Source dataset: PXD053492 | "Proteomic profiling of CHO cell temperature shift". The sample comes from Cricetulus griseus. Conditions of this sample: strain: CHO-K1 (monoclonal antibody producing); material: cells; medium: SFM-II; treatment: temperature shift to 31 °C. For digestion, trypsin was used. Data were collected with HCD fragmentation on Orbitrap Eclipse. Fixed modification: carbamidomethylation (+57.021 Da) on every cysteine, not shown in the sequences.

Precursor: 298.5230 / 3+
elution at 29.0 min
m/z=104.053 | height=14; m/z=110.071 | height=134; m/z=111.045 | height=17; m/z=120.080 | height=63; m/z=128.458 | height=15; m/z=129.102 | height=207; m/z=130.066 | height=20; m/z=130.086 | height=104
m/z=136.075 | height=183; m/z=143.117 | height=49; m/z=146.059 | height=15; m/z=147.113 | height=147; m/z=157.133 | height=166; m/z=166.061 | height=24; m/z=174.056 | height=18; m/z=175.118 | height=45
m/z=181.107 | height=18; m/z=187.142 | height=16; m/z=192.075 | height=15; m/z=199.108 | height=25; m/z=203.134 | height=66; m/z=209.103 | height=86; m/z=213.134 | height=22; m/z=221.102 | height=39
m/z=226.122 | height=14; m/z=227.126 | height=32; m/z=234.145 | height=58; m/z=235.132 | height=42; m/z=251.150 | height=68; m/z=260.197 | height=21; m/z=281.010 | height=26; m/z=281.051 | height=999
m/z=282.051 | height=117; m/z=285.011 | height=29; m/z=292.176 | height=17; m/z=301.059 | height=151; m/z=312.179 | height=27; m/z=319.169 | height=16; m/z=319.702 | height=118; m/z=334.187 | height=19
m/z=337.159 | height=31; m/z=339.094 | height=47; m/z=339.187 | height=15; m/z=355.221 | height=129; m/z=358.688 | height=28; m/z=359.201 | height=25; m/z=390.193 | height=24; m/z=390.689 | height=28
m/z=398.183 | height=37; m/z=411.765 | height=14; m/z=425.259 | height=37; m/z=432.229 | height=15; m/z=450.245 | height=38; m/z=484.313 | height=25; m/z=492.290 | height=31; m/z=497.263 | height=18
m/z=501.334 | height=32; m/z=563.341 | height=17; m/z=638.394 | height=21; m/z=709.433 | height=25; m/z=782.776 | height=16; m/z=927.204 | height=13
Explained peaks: {"129.10": "y1-H2O", "157.13": "a2", "147.11": "y1", "110.07": "imm H", "355.22": "y6++", "319.70": "y5++", "130.09": "y1-NH3", "450.25": "IAHQ internal", "501.33": "y4", "337.16": "AHQ internal", "492.29": "HQLI internal", "484.31": "y4-NH3", "709.43": "y6", "260.20": "y2", "638.39": "y5", "187.14": "y3++", "411.77": "y7++"}
Suggested sequence: AIAHQLIK
Confidence: 99%
Molecular formula: C41H72N12O10 | Monoisotopic mass: 892.5494 Da | Matched intensity: 32% | Precursor neutral mass: 892.547 Da